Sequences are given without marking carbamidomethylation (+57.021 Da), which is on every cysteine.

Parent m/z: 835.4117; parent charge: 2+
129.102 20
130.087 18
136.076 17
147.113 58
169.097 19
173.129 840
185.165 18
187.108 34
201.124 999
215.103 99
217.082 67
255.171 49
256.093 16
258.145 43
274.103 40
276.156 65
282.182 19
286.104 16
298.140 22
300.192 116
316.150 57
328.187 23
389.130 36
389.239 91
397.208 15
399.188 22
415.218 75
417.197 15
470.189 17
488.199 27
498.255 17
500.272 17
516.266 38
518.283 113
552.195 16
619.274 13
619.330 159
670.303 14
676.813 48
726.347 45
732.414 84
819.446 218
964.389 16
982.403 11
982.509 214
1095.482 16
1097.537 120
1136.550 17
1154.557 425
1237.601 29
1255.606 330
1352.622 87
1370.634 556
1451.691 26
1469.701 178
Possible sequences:
1. SLVDTGDYSLTELEK - 99%
Molecular formula: C72H116N16O29
Calculated monoisotopic mass: 1668.8094 Da
Error: -0.3 ppm
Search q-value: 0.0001
Stretches of unproven order: S1-L2
Peak identities: 129.102 (y1-H2O), 130.087 (y1-NH3), 136.076 (imm(Y)), 147.113 (y1), 173.129 (a2), 187.108 (int VD-CO), 201.124 (b2), 215.103 (int VD), 217.082 (int DT), 256.093 (int DTG-H2O), 258.145 (y2-H2O), 274.103 (int DTG), 276.156 (y2), 282.182 (b3-H2O), 298.140 (int VDT-H2O), 300.192 (b3), 316.150 (int VDT), 328.187 (int LVD), 389.130 (int DTGD), 389.239 (y3), 397.208 (b4-H2O), 415.218 (b4), 498.255 (b5-H2O), 500.272 (y4-H2O), 516.266 (b5), 518.283 (y4), 619.330 (y5), 670.303 (b7-H2O), 676.813 (y12-H2O^2+), 726.347 (y13-H2O^2+), 732.414 (y6), 819.446 (y7), 982.509 (y8), 1097.537 (y9), 1136.550 (y10-H2O), 1154.557 (y10), 1237.601 (y11-H2O), 1255.606 (y11), 1352.622 (y12-H2O), 1370.634 (y12), 1451.691 (y13-H2O), 1469.701 (y13)

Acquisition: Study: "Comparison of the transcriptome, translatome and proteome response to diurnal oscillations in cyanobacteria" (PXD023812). The sample material stems from Synechocystis sp. PCC 6803 substr. GT-I. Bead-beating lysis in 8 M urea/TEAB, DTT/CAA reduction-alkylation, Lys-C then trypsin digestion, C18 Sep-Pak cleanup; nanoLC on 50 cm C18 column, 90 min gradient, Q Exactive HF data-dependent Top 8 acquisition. Conditions of this sample: strain: PCC 6803 substrain GT-I; material: cells; medium: BG-11; setting: turbidostat photobioreactor, artificial day-night light regime, 7% CO2. Protein cleavage by trypsin. Spectra from Q Exactive HF, fragmentation method HCD.